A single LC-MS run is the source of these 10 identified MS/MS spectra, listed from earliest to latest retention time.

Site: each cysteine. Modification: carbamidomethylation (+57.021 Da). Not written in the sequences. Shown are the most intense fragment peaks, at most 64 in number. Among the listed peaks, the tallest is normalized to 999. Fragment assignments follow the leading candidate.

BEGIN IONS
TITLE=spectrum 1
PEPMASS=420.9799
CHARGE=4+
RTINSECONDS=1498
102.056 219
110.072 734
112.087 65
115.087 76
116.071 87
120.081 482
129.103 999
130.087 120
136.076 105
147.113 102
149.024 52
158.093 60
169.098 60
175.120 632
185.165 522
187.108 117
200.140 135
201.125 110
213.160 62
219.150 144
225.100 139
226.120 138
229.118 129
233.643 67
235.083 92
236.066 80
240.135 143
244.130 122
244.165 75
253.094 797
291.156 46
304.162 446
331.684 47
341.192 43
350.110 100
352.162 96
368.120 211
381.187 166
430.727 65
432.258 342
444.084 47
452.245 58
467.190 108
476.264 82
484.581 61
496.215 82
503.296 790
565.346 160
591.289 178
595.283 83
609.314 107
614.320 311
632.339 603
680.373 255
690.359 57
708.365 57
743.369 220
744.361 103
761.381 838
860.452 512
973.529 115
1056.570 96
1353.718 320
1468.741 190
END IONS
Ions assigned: 175.120 -> y1 +R, 304.162 -> y2 +E, 432.258 -> y3 +K, 503.296 -> y4 +A, 632.339 -> y5 +E, 761.381 -> y6 +E, 860.452 -> y7 +V, 430.727 -> y7(2+), 973.529 -> y8 +I, 1353.718 -> y11 +HDK, 1468.741 -> y12 +D, 213.160 -> b2 +LV, 708.365 -> b6, 158.093 -> y1-NH3, 614.320 -> y5-H2O, 743.369 -> y6-H2O, 744.361 -> y6-NH3, 690.359 -> b6-H2O, 452.245 -> b8-NH3(2+), 680.373 -> b12-H2O(2+), 185.165 -> a2, 200.140 -> internal AK, 201.125 -> internal VE-CO, 225.100 -> internal DH-CO, 229.118 -> internal VE, 244.130 -> internal DK, 253.094 -> internal DH, 352.162 -> internal VDH, 368.120 -> internal DHD, 381.187 -> internal HDK, 467.190 -> internal VDHD, 496.215 -> internal DHDK, 102.056 -> imm. E, 110.072 -> imm. H, 112.087 -> imm. R-NH3
Candidates, best first:
1. LVDHDKIVEEAKER: high
Bonds covered: 10 of 13
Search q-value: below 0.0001

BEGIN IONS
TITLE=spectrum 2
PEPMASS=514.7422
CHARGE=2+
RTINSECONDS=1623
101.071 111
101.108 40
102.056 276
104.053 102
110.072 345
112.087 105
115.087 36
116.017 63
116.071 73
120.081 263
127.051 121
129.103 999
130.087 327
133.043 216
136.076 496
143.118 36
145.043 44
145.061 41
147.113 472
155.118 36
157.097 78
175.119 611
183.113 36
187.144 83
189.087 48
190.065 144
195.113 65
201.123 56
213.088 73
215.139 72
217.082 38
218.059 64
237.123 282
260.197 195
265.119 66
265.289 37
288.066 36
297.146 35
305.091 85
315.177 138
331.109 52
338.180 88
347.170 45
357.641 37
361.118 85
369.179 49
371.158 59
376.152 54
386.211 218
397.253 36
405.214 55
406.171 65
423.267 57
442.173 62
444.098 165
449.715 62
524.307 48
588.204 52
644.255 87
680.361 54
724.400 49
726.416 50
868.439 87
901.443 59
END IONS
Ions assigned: 147.113 -> y1 +K, 260.197 -> y2 +L, 423.267 -> y3 +Y, 524.307 -> y4 +T, 868.439 -> y8, 218.059 -> b2 +CG, 305.091 -> b3 +S, 129.103 -> y1-H2O, 130.087 -> y1-NH3, 588.204 -> b6-H2O, 133.043 -> a1, 190.065 -> a2, 101.108 -> imm. K, 102.056 -> imm. E, 136.076 -> imm. Y
Candidates, best first:
1. CGSAETYLK: high
Bonds covered: 7 of 8
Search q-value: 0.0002

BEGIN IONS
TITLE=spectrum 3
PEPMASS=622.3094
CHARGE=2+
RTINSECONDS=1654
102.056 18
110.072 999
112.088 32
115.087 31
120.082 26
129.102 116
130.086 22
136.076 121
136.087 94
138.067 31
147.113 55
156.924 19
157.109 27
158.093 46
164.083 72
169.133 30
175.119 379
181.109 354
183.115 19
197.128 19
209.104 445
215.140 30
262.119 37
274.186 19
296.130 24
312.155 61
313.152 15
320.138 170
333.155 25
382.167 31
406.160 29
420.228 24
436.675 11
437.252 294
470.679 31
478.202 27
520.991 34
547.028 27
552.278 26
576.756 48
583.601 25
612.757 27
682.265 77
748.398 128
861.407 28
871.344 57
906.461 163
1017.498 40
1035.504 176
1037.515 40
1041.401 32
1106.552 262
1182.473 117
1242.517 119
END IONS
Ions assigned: 175.119 -> y1 +R, 274.186 -> y2 +V, 437.252 -> y3 +Y, 552.278 -> y4 +D, 748.398 -> y6 +PV, 906.461 -> y8 +GT, 1035.504 -> y9 +E, 1106.552 -> y10 +A, 209.104 -> b2 +HA, 157.109 -> y1-H2O, 158.093 -> y1-NH3, 420.228 -> y3-NH3, 1017.498 -> y9-H2O, 320.138 -> b3-H2O, 478.202 -> b5-H2O, 181.109 -> a2, 169.133 -> internal PV-CO, 197.128 -> internal PV, 312.155 -> internal PVD, 102.056 -> imm. E, 110.072 -> imm. H, 112.088 -> imm. R-NH3, 136.076 -> imm. Y
Candidates, best first:
1. HAEGTPVDYVR: high
Bonds covered: 8 of 10
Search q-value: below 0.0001

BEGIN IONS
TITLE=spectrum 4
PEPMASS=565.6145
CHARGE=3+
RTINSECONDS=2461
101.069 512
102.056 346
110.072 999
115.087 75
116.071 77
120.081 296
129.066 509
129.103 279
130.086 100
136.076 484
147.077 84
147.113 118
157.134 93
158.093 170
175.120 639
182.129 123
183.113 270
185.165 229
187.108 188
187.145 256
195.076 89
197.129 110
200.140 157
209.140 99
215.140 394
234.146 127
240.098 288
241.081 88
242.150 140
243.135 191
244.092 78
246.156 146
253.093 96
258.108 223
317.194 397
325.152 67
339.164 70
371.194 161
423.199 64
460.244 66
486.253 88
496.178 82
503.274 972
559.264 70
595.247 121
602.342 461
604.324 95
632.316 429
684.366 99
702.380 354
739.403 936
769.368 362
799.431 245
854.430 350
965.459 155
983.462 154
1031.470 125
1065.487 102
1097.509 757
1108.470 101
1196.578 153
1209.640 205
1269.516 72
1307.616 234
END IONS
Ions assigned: 175.120 -> y1 +R, 246.156 -> y2 +A, 317.194 -> y3 +A, 503.274 -> y4 +W, 602.342 -> y5 +V, 739.403 -> y6 +H, 854.430 -> y7 +D, 983.462 -> y8 +E, 1097.509 -> y9 +N, 1196.578 -> y10 +V, 129.066 -> b2 +GA, 242.150 -> b3 +L, 371.194 -> b4 +E, 158.093 -> y1-NH3, 486.253 -> y4-NH3, 965.459 -> y8-H2O, 1307.616 -> y11-NH3, 215.140 -> internal LE-CO, 240.098 -> internal EQ-H2O, 243.135 -> internal LE, 244.092 -> internal NE, 253.093 -> internal DH, 258.108 -> internal EQ, 496.178 -> internal NEDH, 102.056 -> imm. E, 110.072 -> imm. H
Candidates, best first:
1. GALEQVNEDHVWAAR: high
Bonds covered: 13 of 14
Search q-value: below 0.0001
Further peaks fit a co-eluting peptide: NRDFVHFDDTSEPPTETVR [z=4] - 632.316 -> b5, 702.380 -> y6, 799.431 -> y7, 1031.470 -> b8

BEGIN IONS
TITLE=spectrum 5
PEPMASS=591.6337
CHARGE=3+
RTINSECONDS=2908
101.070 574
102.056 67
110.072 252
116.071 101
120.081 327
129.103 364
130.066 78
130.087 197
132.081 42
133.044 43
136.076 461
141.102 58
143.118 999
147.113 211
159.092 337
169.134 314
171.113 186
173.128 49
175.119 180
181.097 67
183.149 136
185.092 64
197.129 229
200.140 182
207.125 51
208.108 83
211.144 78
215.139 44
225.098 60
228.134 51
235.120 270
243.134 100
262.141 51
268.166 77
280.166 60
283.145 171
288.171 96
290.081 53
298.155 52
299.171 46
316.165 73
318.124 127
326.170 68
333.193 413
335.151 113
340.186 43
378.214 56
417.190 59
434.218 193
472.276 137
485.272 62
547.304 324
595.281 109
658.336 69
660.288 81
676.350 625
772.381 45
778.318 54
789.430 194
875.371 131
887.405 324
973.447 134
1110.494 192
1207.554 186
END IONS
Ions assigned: 175.119 -> y1 +R, 335.151 -> y2 +C, 434.218 -> y3 +V, 547.304 -> y4 +I, 676.350 -> y5 +E, 789.430 -> y6 +L, 228.134 -> b2 +NL, 485.272 -> b4 +KE, 772.381 -> b7 +TAD, 887.405 -> b8 +D, 318.124 -> y2-NH3, 417.190 -> y3-NH3, 658.336 -> y5-H2O, 200.140 -> a2, 326.170 -> internal DPL, 340.186 -> internal PLE, 472.276 -> internal LKET, 102.056 -> imm. E, 133.044 -> imm. C(cam)
Candidates, best first:
1. NLKETADDPLEIVCR: high
Bonds covered: 10 of 14
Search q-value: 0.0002

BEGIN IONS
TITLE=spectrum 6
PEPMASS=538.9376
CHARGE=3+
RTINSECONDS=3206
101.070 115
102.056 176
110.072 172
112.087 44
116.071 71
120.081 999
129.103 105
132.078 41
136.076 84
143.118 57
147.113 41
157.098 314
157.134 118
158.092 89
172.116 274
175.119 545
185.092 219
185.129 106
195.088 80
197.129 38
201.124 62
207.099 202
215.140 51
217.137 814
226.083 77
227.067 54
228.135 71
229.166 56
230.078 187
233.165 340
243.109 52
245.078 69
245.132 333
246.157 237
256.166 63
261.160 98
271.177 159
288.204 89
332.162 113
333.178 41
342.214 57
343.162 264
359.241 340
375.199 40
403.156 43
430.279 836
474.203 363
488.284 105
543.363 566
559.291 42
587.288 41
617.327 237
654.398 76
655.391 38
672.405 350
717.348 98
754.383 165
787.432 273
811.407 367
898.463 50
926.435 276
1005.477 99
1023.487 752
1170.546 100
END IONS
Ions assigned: 175.119 -> y1 +R, 246.157 -> y2 +A, 375.199 -> y3 +E, 488.284 -> y4 +L, 617.327 -> y5 +E, 754.383 -> y6 +H, 811.407 -> y7 +G, 926.435 -> y8 +D, 1023.487 -> y9 +P, 1170.546 -> y10 +F, 185.092 -> b2 +SP, 332.162 -> b3 +F, 158.092 -> y1-NH3, 1005.477 -> y9-H2O, 157.098 -> a2, 102.056 -> imm. E, 110.072 -> imm. H, 112.087 -> imm. R-NH3, 120.081 -> imm. F
Candidates, best first:
1. SPFLFPDGHELEAR: high
Bonds covered: 12 of 13
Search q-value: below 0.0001
Further peaks fit a co-eluting peptide: MINDLNQDELAAIR [z=3] - 245.132 -> b2, 288.204 -> y2, 359.241 -> y3, 430.279 -> y4, 474.203 -> b4, 543.363 -> y5, 587.288 -> b5, 672.405 -> y6, 787.432 -> y7

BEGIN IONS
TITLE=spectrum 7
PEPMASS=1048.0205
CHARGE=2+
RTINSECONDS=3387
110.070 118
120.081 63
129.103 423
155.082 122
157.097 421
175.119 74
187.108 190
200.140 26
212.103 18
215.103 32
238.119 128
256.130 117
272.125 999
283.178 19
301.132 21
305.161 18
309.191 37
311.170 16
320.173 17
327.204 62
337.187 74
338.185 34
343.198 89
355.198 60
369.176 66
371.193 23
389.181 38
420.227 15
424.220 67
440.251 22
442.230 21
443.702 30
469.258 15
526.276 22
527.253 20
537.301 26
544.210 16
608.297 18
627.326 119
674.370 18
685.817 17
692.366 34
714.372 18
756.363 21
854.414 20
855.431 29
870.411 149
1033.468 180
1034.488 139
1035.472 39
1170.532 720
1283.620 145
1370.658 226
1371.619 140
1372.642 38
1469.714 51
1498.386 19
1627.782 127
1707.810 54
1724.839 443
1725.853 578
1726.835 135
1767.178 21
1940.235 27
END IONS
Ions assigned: 175.119 -> y1 +R, 469.258 -> y3 +FF, 526.276 -> y4 +G, 627.326 -> y5 +T, 756.363 -> y6 +E, 870.411 -> y7 +N, 1033.468 -> y8 +Y, 1170.532 -> y9 +H, 1283.620 -> y10 +I, 1370.658 -> y11 +S, 1469.714 -> y12 +V, 1627.782 -> y14 +GT, 1724.839 -> y15 +P, 157.097 -> b2 +GV, 272.125 -> b3 +D, 371.193 -> b4 +V, 305.161 -> y2-NH3, 1707.810 -> y15-NH3, 854.414 -> y15-NH3(2+), 608.297 -> b7-H2O, 129.103 -> a2, 343.198 -> a4, 155.082 -> internal PG, 187.108 -> internal VS, 215.103 -> internal VD, 238.119 -> internal PGT-H2O, 256.130 -> internal PGT, 320.173 -> internal SIH-H2O, 338.185 -> internal SIH, 355.198 -> internal VPGT, 369.176 -> internal DVPG, 442.230 -> internal PGTVS, 110.070 -> imm. H, 120.081 -> imm. F, 1725.853 -> y15 iso1
Candidates, best first:
1. GVDVPGTVSIHYNETGFFR: high
Bonds covered: 15 of 18
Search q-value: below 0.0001

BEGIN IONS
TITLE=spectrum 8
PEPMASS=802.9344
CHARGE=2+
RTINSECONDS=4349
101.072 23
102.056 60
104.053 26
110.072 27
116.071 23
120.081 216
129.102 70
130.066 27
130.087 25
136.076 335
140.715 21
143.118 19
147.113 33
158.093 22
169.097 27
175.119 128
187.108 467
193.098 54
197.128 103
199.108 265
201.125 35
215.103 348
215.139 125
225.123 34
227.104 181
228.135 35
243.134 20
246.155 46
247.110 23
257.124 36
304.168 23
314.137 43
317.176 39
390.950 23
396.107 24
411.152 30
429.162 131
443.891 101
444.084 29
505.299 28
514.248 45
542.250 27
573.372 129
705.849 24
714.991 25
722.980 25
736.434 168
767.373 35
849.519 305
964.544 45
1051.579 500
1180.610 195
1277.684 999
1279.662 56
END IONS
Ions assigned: 175.119 -> y1 +R, 246.155 -> y2 +A, 573.372 -> y5 +TLI, 736.434 -> y6 +Y, 849.519 -> y7 +L, 964.544 -> y8 +D, 1051.579 -> y9 +S, 1180.610 -> y10 +E, 1277.684 -> y11 +P, 215.103 -> b2 +DV, 158.093 -> y1-NH3, 187.108 -> a2, 197.128 -> internal TL-H2O, 199.108 -> internal PE-CO, 215.139 -> internal TL, 227.104 -> internal PE, 314.137 -> internal PES, 429.162 -> internal PESD, 102.056 -> imm. E, 136.076 -> imm. Y
Candidates, best first:
1. DVIPESDLYTLIAR: high
Bonds covered: 10 of 13
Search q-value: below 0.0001

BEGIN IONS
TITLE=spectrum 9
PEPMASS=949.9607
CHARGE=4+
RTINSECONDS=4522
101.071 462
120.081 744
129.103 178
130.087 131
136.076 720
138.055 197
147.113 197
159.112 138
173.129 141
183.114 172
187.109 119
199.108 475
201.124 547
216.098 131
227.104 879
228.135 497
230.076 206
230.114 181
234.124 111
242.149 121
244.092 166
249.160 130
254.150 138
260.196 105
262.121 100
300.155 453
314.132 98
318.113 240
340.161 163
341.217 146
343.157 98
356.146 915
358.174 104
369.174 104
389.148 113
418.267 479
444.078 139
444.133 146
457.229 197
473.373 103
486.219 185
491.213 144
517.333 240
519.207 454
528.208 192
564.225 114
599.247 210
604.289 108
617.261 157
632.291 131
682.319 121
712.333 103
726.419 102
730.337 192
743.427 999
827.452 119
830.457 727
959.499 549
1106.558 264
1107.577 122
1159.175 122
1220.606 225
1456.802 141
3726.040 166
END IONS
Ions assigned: 147.113 -> y1 +K, 260.196 -> y2 +L, 418.267 -> y4 +GT, 517.333 -> y5 +V, 743.427 -> y7 +PE, 830.457 -> y8 +S, 959.499 -> y9 +E, 1106.558 -> y10 +F, 1220.606 -> y11 +N, 300.155 -> b3 +EVA, 617.261 -> b6 +MDA, 730.337 -> b7 +I, 129.103 -> y1-H2O, 130.087 -> y1-NH3, 528.208 -> b5-H2O, 599.247 -> b6-H2O, 712.333 -> b7-H2O, 201.124 -> a2, 199.108 -> internal PE-CO, 216.098 -> internal TN, 227.104 -> internal PE, 228.135 -> internal LN, 230.114 -> internal QT, 242.149 -> internal IQ, 244.092 -> internal DQ, 314.132 -> internal ESP, 318.113 -> internal AMD, 356.146 -> internal PEE, 389.148 -> internal AMDA, 519.207 -> internal PEEY, 632.291 -> internal PEEYL, 101.071 -> imm. Q, 120.081 -> imm. F, 136.076 -> imm. Y
Candidates, best first:
1. EVAMDAITNSDQSIQTQLPEEYLNFESPEVGTLK: fairly high
Bonds covered: 12 of 33
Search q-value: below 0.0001

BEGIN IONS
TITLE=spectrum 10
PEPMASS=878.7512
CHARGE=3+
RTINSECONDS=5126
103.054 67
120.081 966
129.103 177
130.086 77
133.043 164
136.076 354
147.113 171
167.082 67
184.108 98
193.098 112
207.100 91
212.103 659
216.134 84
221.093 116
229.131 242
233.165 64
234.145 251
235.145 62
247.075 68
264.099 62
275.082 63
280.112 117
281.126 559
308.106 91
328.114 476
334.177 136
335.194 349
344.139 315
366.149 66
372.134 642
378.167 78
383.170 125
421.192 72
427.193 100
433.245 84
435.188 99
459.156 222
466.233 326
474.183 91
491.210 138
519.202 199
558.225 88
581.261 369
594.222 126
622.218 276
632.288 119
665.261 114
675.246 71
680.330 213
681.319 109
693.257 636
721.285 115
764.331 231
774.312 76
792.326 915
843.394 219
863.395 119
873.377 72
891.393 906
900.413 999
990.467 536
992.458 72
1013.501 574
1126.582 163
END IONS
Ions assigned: 147.113 -> y1 +K, 234.145 -> y2 +S, 335.194 -> y3 +T, 466.233 -> y4 +M, 581.261 -> y5 +D, 680.330 -> y6 +V, 843.394 -> y7 +Y, 900.413 -> y8 +G, 1013.501 -> y9 +L, 1126.582 -> y10 +L, 558.225 -> b5, 721.285 -> b6 +Y, 792.326 -> b7 +A, 891.393 -> b8 +V, 990.467 -> b9 +V, 129.103 -> y1-H2O, 130.086 -> y1-NH3, 216.134 -> y2-H2O, 774.312 -> b7-H2O, 873.377 -> b8-H2O, 764.331 -> a7, 863.395 -> a8, 184.108 -> internal PN-CO, 193.098 -> internal GY-CO, 212.103 -> internal PN, 221.093 -> internal GY, 247.075 -> internal DM, 275.082 -> internal NC, 280.112 -> internal CF-CO, 308.106 -> internal CF, 328.114 -> internal PDD, 334.177 -> internal YAV, 366.149 -> internal MYA, 372.134 -> internal PNC, 378.167 -> internal YVD, 421.192 -> internal CFL, 433.245 -> internal YAVV, 435.188 -> internal GYVD, 459.156 -> internal PDDM, 519.202 -> internal PNCF, 622.218 -> internal PDDMY, 632.288 -> internal PNCFL, 693.257 -> internal PDDMYA, 120.081 -> imm. F, 133.043 -> imm. C(cam), 136.076 -> imm. Y
Candidates, best first:
1. VPDDMYAVVPNCFLLGYVDMTSK: high
Bonds covered: 15 of 22
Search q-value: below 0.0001

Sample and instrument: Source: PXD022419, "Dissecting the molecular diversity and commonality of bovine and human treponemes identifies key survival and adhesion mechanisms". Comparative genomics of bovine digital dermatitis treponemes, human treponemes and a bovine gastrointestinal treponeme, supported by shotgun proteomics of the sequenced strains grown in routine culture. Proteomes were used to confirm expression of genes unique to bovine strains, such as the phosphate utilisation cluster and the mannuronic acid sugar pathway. Recorded for this sample: material: cell pellet. Cleavage enzyme: trypsin. The measurements were made on Q Exactive.